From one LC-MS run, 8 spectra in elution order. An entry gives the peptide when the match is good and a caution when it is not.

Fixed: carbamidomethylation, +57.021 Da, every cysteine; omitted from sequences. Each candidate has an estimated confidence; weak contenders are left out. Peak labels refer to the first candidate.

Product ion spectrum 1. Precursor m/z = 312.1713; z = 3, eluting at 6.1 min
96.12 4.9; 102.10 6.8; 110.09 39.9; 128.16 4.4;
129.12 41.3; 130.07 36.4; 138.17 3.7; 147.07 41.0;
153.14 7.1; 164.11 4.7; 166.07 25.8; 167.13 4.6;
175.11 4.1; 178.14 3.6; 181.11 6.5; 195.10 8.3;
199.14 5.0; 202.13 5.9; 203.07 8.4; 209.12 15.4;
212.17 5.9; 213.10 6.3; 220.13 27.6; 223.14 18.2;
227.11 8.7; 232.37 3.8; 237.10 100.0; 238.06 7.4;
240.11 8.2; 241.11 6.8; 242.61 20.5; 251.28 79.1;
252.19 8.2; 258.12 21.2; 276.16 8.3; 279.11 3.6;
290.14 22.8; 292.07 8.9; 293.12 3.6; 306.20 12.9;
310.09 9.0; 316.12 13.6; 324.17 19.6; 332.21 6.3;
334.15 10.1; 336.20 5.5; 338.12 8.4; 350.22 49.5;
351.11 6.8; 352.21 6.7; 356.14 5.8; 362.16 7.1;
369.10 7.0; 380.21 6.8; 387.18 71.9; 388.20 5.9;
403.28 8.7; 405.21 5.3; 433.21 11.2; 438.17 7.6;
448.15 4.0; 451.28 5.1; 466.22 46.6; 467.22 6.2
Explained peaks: 110.09 -> immonium H; 129.12 -> y1-H2O; 147.07 -> y1; 209.12 -> a2; 237.10 -> b2; 242.61 -> y4^2+; 258.12 -> y2-H2O; 276.16 -> y2; 306.20 -> precursor-H2O^3+; 350.22 -> b3; 351.11 -> b3 M+1; 387.18 -> y3; 388.20 -> y3 M+1; 451.28 -> b4
Rank 1: VHLTPE[Dehydrated]EK (prob. 55%) or VHLTPEE[Dehydrated]K (prob. 25%)

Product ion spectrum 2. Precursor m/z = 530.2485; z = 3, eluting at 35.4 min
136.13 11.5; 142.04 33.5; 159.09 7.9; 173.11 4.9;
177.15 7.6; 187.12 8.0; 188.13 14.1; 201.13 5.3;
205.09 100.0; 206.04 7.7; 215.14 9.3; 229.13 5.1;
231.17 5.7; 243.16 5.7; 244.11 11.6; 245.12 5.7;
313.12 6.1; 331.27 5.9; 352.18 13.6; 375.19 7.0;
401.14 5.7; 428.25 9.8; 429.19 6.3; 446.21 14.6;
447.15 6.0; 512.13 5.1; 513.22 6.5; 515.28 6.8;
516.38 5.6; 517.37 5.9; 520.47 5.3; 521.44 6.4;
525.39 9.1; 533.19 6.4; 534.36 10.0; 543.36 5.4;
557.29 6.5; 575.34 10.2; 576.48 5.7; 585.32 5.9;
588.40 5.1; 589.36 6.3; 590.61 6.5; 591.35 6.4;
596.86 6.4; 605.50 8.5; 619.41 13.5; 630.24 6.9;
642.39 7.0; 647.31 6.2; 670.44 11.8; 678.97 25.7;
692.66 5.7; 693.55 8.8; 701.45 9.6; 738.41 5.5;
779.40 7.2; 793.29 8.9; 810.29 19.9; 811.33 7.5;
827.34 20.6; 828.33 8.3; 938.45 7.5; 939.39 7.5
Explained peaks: 136.13 -> immonium Y; 187.12 -> y2-H2O; 188.13 -> b3^2+ or y2-NH3; 205.09 -> y2; 244.11 -> b2; 352.18 -> y3; 375.19 -> b3; 428.25 -> b4-H2O; 446.21 -> b4; 447.15 -> b4 M+1; 515.28 -> b5-H2O; 525.39 -> b9-H2O^2+; 533.19 -> b5; 534.36 -> b9^2+; 619.41 -> b11^2+; 630.24 -> b6-NH3; 647.31 -> b6; 779.40 -> y7; 793.29 -> b7-NH3; 810.29 -> b7; 811.33 -> b7 M+1; 938.45 -> b8
Rank 1: KDMASNYKELGFQ[Deamidated]G (prob. 95%)
Modifications: deamidation on Q13; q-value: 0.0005

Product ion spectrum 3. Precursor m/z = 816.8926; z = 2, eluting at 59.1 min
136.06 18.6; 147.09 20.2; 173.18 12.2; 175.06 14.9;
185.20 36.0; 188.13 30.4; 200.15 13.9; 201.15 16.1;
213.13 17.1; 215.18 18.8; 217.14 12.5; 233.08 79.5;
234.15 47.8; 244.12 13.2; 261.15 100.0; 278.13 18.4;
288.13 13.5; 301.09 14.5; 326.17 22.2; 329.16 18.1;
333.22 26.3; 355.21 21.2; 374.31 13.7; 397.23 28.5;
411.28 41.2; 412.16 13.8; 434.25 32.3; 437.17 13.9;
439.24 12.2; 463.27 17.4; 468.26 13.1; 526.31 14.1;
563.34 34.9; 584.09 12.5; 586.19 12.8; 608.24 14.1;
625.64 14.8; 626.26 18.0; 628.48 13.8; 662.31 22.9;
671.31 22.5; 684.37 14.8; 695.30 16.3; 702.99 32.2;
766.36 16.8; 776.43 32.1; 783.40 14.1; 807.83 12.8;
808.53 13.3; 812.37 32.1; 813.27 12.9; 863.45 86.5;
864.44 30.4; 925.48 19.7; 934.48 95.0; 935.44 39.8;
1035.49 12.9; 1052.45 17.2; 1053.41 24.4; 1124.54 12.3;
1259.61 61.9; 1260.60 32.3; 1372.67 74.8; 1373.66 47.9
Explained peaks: 147.09 -> y1; 217.14 -> y2-NH3; 233.08 -> a2; 234.15 -> y2; 261.15 -> b2; 333.22 -> y3; 374.31 -> b3; 434.25 -> y4; 563.34 -> y5; 586.19 -> b5; 662.31 -> y6; 671.31 -> a6; 776.43 -> y7; 807.83 -> precursor-H2O^2+; 863.45 -> y8; 864.44 -> y8 M+1; 934.48 -> y9; 935.44 -> y9 M+1; 1052.45 -> b10-H2O; 1053.41 -> b10-NH3; 1259.61 -> y12; 1260.60 -> y12 M+1; 1372.67 -> y13; 1373.66 -> y13 M+1
Rank 1: MEID[Dehydrated]DLASNVETVSK (prob. 45%) or MEIDD[Dehydrated]LASNVETVSK (prob. 45%)

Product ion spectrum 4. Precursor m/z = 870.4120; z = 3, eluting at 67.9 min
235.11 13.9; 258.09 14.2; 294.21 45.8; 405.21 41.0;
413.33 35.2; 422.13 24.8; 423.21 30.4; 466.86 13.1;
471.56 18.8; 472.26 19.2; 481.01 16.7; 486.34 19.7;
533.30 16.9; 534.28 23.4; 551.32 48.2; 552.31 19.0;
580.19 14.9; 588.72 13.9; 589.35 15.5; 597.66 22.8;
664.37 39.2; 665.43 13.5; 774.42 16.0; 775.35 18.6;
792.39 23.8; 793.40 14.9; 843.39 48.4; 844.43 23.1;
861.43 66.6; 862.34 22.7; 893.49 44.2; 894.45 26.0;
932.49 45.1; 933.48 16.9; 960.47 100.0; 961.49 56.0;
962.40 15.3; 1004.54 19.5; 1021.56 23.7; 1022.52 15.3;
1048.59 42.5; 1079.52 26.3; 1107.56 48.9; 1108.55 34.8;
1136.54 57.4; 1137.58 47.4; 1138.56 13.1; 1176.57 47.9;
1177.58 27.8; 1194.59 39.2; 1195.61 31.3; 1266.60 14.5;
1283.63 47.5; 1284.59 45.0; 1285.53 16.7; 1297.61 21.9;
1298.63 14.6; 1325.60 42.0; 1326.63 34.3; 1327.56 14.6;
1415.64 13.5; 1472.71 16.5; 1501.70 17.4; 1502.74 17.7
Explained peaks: 258.09 -> b2; 294.21 -> y2; 405.21 -> y3-H2O; 423.21 -> y3; 481.01 -> b10^2+; 486.34 -> b4; 533.30 -> y4-H2O; 534.28 -> y4-NH3; 551.32 -> y4; 552.31 -> y4 M+1; 597.66 -> b12^2+; 664.37 -> y5; 665.43 -> y5 M+1; 774.42 -> b8; 775.35 -> y6-NH3; 792.39 -> y6; 793.40 -> y6 M+1; 843.39 -> b9-H2O; 861.43 -> b9; 862.34 -> b9 M+1; 893.49 -> y7; 894.45 -> y7 M+1; 960.47 -> b10; 961.49 -> b10 M+1; 1004.54 -> y8-H2O; 1022.52 -> y8; 1107.56 -> b11; 1108.55 -> b11 M+1; 1137.58 -> y9; 1138.56 -> y9 M+1; 1176.57 -> y21^2+; 1194.59 -> b12; 1195.61 -> b12 M+1; 1266.60 -> y10-H2O; 1284.59 -> y10; 1285.53 -> y10 M+1; 1325.60 -> b13; 1326.63 -> b13 M+1; 1415.64 -> y11; 1472.71 -> b14; 1502.74 -> y12
Rank 1: RTVEGGSSSVFSMFDQ[Deamidated]TQIQEFK (prob. 50%) or RTVEGGSSSVFSMFDQTQIQEFK picked at isotope +1 (prob. 25%) or RTVEGGSSSVFSMFDQTQ[Deamidated]IQEFK (prob. 20%)

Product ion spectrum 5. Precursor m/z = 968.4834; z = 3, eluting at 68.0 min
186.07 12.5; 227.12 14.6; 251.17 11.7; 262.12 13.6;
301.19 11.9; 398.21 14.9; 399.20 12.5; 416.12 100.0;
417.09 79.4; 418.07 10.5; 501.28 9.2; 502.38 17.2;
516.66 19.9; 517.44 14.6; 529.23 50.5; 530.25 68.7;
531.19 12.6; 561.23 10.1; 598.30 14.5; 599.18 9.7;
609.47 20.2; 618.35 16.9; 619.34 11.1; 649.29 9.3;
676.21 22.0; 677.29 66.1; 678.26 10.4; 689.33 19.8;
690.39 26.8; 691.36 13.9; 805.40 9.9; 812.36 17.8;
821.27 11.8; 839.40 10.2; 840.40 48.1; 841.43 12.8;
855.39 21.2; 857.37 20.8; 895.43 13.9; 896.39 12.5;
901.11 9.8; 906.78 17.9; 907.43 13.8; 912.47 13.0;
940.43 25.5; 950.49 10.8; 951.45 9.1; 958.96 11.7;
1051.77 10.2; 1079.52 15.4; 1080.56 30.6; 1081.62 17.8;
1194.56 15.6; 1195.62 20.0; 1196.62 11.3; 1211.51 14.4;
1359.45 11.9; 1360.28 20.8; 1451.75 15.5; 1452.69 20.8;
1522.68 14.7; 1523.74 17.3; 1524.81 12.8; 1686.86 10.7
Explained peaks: 186.07 -> b2; 262.12 -> y2; 561.23 -> y4; 598.30 -> y10^2+; 609.47 -> b11^2+; 618.35 -> y5; 689.33 -> y6; 805.40 -> b15^2+; 855.39 -> b16^2+; 906.78 -> y24^3+; 912.47 -> y16^2+ or b17^2+; 950.49 -> b9-NH3; 1051.77 -> b19^2+; 1080.56 -> y9 or b10; 1195.62 -> y10; 1196.62 -> y10 M+1; 1211.51 -> y21^2+; 1451.75 -> b13; 1452.69 -> y13; 1523.74 -> y14; 1524.81 -> y14 M+1; 1686.86 -> y15
Rank 1: GKPEAHFSLIHYAGTVDYN[Deamidated]IAGWLDK (prob. 50%)

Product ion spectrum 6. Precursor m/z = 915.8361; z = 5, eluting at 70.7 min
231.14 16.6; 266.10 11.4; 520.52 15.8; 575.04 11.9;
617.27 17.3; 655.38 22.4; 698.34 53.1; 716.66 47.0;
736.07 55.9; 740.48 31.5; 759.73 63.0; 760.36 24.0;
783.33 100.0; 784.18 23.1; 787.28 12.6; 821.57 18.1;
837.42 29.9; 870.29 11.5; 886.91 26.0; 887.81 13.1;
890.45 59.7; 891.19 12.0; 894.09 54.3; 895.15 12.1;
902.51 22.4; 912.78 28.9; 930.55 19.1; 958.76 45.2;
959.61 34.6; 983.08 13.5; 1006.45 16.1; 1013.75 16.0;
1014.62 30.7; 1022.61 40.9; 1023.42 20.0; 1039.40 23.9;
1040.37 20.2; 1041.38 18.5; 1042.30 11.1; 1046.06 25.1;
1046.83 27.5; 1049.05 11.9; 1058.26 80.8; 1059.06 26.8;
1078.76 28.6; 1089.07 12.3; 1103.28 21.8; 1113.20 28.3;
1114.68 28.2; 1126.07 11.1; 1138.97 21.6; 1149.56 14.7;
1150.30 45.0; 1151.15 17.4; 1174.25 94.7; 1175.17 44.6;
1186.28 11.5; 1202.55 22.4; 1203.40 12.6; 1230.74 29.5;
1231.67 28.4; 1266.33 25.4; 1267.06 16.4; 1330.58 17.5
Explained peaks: 266.10 -> b2; 520.52 -> y9^2+ or b9-H2O^2+; 617.27 -> y5; 716.66 -> y6; 759.73 -> b20^3+; 787.28 -> y7; 837.42 -> y14^2+; 894.09 -> y15^2+; 902.51 -> y8; 958.76 -> y16^2+; 983.08 -> b17^2+; 1006.45 -> b27^3+; 1022.61 -> y17^2+; 1039.40 -> y9; 1058.26 -> y18^2+; 1114.68 -> y19^2+; 1138.97 -> b20^2+; 1150.30 -> y20^2+; 1202.55 -> y10; 1203.40 -> y10 M+1; 1267.06 -> b23^2+; 1330.58 -> b24^2+
Rank 1: KHEAFESDLAAHQ[Deamidated]DRVEQIAAIAQELNELDYHDAVNVNDR (prob. 45%) or KHEAFESDLAAHQDRVEQ[Deamidated]IAAIAQELNELDYHDAVNVNDR (prob. 15%) or KHEAFESDLAAHQDRVEQIAAIAQ[Deamidated]ELNELDYHDAVNVNDR (prob. 10%) or KHEAFESDLAAHQDRVEQIAAIAQELNELDYHDAVNVNDR picked at isotope +1 (prob. 10%)

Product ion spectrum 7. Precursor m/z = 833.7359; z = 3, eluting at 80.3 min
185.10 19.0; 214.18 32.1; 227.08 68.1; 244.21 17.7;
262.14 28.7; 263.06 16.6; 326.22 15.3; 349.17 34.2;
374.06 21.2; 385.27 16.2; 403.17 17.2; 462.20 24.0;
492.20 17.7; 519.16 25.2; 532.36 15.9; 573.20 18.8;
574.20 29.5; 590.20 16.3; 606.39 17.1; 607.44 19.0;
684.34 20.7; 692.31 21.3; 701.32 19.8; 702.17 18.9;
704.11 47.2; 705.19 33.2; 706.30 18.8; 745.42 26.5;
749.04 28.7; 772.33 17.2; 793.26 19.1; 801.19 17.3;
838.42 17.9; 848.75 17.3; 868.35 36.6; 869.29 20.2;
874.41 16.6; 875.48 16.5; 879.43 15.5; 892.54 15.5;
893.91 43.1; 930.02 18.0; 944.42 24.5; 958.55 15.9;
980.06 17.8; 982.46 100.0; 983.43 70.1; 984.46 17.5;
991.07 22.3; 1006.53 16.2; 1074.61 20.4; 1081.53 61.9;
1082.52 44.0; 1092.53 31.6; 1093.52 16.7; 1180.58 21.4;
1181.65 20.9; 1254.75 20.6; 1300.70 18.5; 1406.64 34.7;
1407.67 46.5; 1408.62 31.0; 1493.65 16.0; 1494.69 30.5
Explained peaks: 214.18 -> b2; 244.21 -> y2-H2O; 262.14 -> y2; 349.17 -> y3; 462.20 -> y4; 492.20 -> y8^2+; 519.16 -> b5; 573.20 -> y5-NH3; 590.20 -> y5; 704.11 -> y12^2+; 745.42 -> b7; 868.35 -> y7; 869.29 -> y7 M+1; 874.41 -> b8-H2O; 892.54 -> b8; 983.43 -> y8; 984.46 -> y8 M+1; 991.07 -> y17^2+; 1074.61 -> b10-H2O; 1082.52 -> y9; 1092.53 -> b10; 1093.52 -> b10 M+1; 1407.67 -> y12; 1408.62 -> y12 M+1; 1494.69 -> y13
Rank 1: VNFGTPEFLSPEVVN[Deamidated]YDQISDK (prob. 85%) or VNFGTPEFLSPEVVNYDQ[Deamidated]ISDK (prob. 5%)
Modifications: deamidation on N15; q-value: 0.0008

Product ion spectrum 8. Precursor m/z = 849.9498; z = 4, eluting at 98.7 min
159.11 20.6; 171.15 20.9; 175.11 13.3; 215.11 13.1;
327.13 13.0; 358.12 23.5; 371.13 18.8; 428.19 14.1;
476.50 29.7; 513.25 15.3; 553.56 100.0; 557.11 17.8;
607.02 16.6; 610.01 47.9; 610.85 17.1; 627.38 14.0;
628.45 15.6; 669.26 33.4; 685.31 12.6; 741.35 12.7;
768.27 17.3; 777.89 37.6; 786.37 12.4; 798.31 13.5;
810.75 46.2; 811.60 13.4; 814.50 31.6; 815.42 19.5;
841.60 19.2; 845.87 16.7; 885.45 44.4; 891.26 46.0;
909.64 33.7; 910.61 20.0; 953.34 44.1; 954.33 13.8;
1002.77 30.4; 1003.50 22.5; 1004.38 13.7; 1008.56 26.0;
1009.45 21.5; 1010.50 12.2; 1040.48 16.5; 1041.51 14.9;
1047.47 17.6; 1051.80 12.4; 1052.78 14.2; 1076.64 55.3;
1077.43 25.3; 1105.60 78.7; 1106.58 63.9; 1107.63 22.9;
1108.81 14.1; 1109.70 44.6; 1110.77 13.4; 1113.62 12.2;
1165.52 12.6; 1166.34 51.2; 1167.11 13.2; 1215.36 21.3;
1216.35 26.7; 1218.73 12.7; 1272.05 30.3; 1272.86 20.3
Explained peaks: 159.11 -> immonium W; 171.15 -> b2; 175.11 -> y1; 327.13 -> a4; 476.50 -> y8^2+; 513.25 -> a6; 553.56 -> y10^2+; 607.02 -> y17^3+; 610.01 -> y11^2+; 777.89 -> y21^3+; 810.75 -> y22^3+; 814.50 -> y7; 815.42 -> y7 M+1; 891.26 -> y24^3+; 909.64 -> y17^2+; 953.34 -> y25^3+; 1002.77 -> y18^2+; 1008.56 -> y9; 1047.47 -> y28^3+; 1076.64 -> y29^3+; 1105.60 -> y10; 1106.58 -> y10 M+1; 1165.52 -> y21^2+; 1215.36 -> y22^2+; 1218.73 -> y11; 1272.05 -> y23^2+
Rank 1: GLSD[Dehydrated]GEWQLVLNVWGKVEADIPGHGQEVLIR (prob. 50%) or GLSDGE[Dehydrated]WQLVLNVWGKVEADIPGHGQEVLIR (prob. 25%) or GLS[Dehydrated]DGEWQLVLNVWGKVEADIPGHGQEVLIR (prob. 15%)

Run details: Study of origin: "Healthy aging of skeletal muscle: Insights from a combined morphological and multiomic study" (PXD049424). Taxon: Homo sapiens. For digestion, trypsin was used. The instrument was Orbitrap Fusion Lumos, and the fragmentation method was HCD. Low-resolution MS/MS; allow 0.5 m/z on fragment masses.